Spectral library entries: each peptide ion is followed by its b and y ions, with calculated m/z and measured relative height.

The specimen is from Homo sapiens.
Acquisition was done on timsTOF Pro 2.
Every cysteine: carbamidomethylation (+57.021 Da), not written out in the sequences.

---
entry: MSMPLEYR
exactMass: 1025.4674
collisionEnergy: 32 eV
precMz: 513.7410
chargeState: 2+
Mz: [338.182, 467.225, 580.309, 677.362, 808.402, 895.434]
relInt: [72, 40, 47, 71, 100, 54]
assignment: ["y2", "y3", "y4", "y5", "y6", "y7"]

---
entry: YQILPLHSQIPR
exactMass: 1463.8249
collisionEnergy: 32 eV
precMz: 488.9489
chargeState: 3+
Mz: [272.172, 292.129, 369.206, 385.256, 405.213, 425.748, 474.275, 513.314, 530.817, 587.359, 600.346, 737.405, 850.489, 947.542, 1060.626]
relInt: [23, 23, 49, 14, 31, 31, 59, 44, 23, 30, 100, 65, 49, 83, 20]
assignment: ["y2", "b2", "y6^2+", "y3", "b3", "y7^2+", "y8^2+", "y4", "y9^2+", "y10^2+", "y5", "y6", "y7", "y8", "y9"]

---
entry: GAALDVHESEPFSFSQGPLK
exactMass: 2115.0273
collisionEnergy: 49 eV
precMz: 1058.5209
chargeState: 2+
Mz: [428.214, 527.282, 542.330, 629.362, 664.341, 776.430, 793.384, 863.462, 880.416, 1009.458, 1107.583, 1236.626, 1323.658]
relInt: [38, 100, 47, 33, 9, 68, 53, 59, 88, 49, 70, 14, 93]
assignment: ["b5", "b6", "y5", "y6", "b7", "y7", "b8", "y8", "b9", "b10", "y10", "y11", "y12"]

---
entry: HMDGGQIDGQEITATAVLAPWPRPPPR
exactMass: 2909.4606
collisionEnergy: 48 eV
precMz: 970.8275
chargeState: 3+
Mz: [269.107, 384.134, 441.155, 453.259, 466.277, 498.177, 593.846, 626.235, 691.804, 719.431, 739.319, 764.941, 854.346, 862.899, 872.007, 911.368, 1002.563, 1029.068, 1086.582, 1143.124, 1168.469, 1235.664, 1264.174, 1321.688, 1387.208]
relInt: [67, 12, 37, 84, 52, 37, 58, 67, 17, 43, 46, 60, 30, 67, 33, 6, 6, 53, 47, 100, 19, 44, 62, 43, 73]
assignment: ["b2", "b3", "b4", "y7^2+", "y4", "b5", "y10^2+", "b6", "b13^2+", "y6", "b7", "y14^2+", "b8", "b17^2+", "y16^2+", "b9", "y8", "y19^2+", "y20^2+", "y21^2+", "b11", "y23^2+", "y24^2+", "y25^2+", "y26^2+"]

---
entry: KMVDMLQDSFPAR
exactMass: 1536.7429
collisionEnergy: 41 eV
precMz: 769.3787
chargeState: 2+
Mz: [343.209, 359.211, 474.238, 490.277, 577.309, 605.279, 692.336, 718.363, 820.395, 846.421, 933.479, 961.448, 1048.480, 1064.519, 1179.546, 1195.549, 1278.615, 1363.638, 1409.655]
relInt: [60, 67, 75, 67, 100, 14, 30, 44, 91, 65, 63, 70, 84, 98, 77, 32, 66, 26, 42]
assignment: ["y3", "b3", "b4", "y4", "y5", "b5", "y6", "b6", "y7", "b7", "y8", "b8", "b9", "y9", "y10", "b10", "y11", "b12", "y12"]

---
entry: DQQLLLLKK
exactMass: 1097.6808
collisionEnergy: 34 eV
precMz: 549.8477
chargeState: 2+
Mz: [244.093, 275.208, 372.151, 388.292, 501.376, 598.320, 614.460, 711.404, 727.544, 855.603]
relInt: [28, 21, 19, 26, 40, 27, 22, 23, 100, 34]
assignment: ["b2", "y2", "b3", "y3", "y4", "b5", "y5", "b6", "y6", "y7"]

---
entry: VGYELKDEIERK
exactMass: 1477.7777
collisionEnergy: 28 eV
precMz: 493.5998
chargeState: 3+
Mz: [303.214, 395.209, 432.257, 449.203, 459.256, 515.798, 545.341, 580.320, 588.793, 661.851, 674.383, 690.362, 690.382, 789.410, 917.505, 1030.589, 1159.632]
relInt: [33, 61, 54, 27, 51, 43, 40, 50, 67, 55, 57, 100, 70, 26, 5, 27, 23]
assignment: ["y2", "y6^2+", "y3", "b4", "y7^2+", "y8^2+", "y4", "y9^2+", "b10^2+", "y10^2+", "y5", "y11^2+", "b6", "y6", "y7", "y8", "y9"]

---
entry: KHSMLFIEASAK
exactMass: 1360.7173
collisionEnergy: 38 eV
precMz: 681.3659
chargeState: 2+
Mz: [266.161, 353.193, 484.234, 505.262, 597.318, 618.346, 744.386, 765.414, 857.470, 878.498, 986.513, 1009.539, 1057.550, 1096.571, 1215.619, 1233.630]
relInt: [37, 60, 48, 82, 56, 34, 46, 42, 29, 53, 56, 62, 43, 100, 33, 21]
assignment: ["b2", "b3", "b4", "y5", "b5", "y6", "b6", "y7", "b7", "y8", "b8", "y9", "b9", "y10", "b11", "y11"]

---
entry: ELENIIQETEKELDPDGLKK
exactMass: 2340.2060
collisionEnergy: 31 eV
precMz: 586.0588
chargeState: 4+
Mz: [560.340, 599.304, 657.393, 712.388, 751.391, 772.420, 815.420, 871.962, 928.504]
relInt: [45, 69, 100, 77, 82, 73, 76, 50, 61]
assignment: ["y5", "b5", "y6", "b6", "y13^2+", "y7", "y14^2+", "y15^2+", "y16^2+"]

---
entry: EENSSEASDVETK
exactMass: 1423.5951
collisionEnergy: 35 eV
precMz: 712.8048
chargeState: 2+
Mz: [373.135, 591.298, 678.330, 747.279, 749.368, 878.410, 965.442, 1052.474]
relInt: [45, 15, 45, 45, 100, 48, 8, 56]
assignment: ["b3", "y5", "y6", "b7", "y7", "y8", "y9", "y10"]

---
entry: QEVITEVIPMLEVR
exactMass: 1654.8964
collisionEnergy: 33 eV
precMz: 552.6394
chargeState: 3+
Mz: [357.177, 403.230, 516.314, 647.354, 700.351, 744.407, 799.420, 857.491]
relInt: [84, 73, 100, 63, 50, 84, 21, 24]
assignment: ["b3", "y3", "y4", "y5", "b6", "y6", "b7", "y7"]

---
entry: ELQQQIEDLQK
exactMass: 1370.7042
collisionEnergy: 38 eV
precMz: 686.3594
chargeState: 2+
Mz: [371.193, 388.255, 503.282, 627.310, 632.325, 740.394, 745.409, 873.468, 984.463, 1001.526, 1129.585]
relInt: [64, 53, 69, 100, 34, 49, 64, 44, 58, 31, 32]
assignment: ["b3", "y3", "y4", "b5", "y5", "b6", "y6", "y7", "b8", "y8", "y9"]

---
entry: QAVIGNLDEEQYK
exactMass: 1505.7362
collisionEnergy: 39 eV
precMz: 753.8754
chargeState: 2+
Mz: [299.171, 310.176, 412.255, 438.235, 469.277, 567.277, 696.320, 696.404, 811.347, 924.431, 940.473, 1038.474, 1069.516, 1095.495, 1197.575, 1208.579, 1307.648, 1360.638, 1378.685]
relInt: [52, 39, 31, 27, 23, 35, 46, 40, 55, 33, 4, 14, 27, 100, 37, 27, 22, 12, 34]
assignment: ["b3", "y2", "b4", "y3", "b5", "y4", "y5", "b7", "y6", "y7", "b9", "y8", "b10", "y9", "b11", "y10", "y11", "b12", "y12"]